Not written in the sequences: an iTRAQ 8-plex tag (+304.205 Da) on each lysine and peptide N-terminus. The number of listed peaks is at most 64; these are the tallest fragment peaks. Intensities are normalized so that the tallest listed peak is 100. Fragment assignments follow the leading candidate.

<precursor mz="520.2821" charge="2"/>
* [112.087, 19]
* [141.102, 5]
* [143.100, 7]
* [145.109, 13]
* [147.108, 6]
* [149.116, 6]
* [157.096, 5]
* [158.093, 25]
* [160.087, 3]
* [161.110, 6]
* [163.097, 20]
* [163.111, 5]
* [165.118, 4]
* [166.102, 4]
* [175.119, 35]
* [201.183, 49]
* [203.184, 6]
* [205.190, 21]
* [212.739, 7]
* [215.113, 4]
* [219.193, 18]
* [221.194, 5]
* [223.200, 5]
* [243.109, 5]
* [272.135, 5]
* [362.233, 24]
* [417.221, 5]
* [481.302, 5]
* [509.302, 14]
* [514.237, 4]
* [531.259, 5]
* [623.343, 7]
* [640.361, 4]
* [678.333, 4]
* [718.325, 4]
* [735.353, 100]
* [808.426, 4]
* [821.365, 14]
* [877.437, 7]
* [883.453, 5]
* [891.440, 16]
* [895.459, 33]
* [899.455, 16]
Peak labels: y1 (175.119), y4 (417.221), y5 (531.259), y6 (678.333), b1 (362.233), b2 (509.302), b3 (623.343), b5 (808.426), y1-17 (158.093), y2-17 (215.113), y3-17 (272.135), y5-17 (514.237), a2 (481.302), internal QGG (243.109), imm(R-17) (112.087)
Call: GFNQGGR (confidence 99%)
Molecular formula: C37[13C]7H70N15[15N]O13 | Mass error: -1.6 ppm | Share of listed intensity explained: 29% | From protein: Heterogeneous nuclear ribonucleoprotein A1 (A0A3Q1GWP5) | Residues: 208-214 | Precursor neutral mass: 1038.550 Da | Residues the ladder does not order: Q4-G5

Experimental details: Sample species: Acanthochromis polyacanthus. Sample details: material: whole brain; time: juvenile, 5 weeks old; extract: protein, tryptic peptides, SCX fractionated; mixed channels: control and elevated CO2 (short-term, long-term, inter-generational) for sensitive and tolerant parental phenotypes. For digestion, trypsin was used. Mass spectrometer used: Q Exactive HF.